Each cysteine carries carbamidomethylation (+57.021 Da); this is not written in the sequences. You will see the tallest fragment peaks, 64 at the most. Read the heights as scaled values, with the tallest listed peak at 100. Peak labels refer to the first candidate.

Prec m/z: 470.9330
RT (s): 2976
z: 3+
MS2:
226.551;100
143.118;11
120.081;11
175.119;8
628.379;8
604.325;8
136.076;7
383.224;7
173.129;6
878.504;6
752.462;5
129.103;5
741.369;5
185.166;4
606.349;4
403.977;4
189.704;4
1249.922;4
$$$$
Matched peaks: 175.119 is y1; 628.379 is y6; 383.224 is y7^2+; 606.349 is y11^2+; 136.076 is immonium Y
Sequence: AQYAVLHSLGVPR
Reliability: 90%
Modifications: none; Precursor mass error: -0.5 ppm; Matched intensity: 17%; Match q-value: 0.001; Precursor neutral mass: 1409.777 Da

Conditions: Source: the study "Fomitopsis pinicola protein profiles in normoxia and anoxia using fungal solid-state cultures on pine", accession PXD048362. The specimen is from Fomitopsis pinicola. enzyme=trypsin. Run on Orbitrap Exploris 480.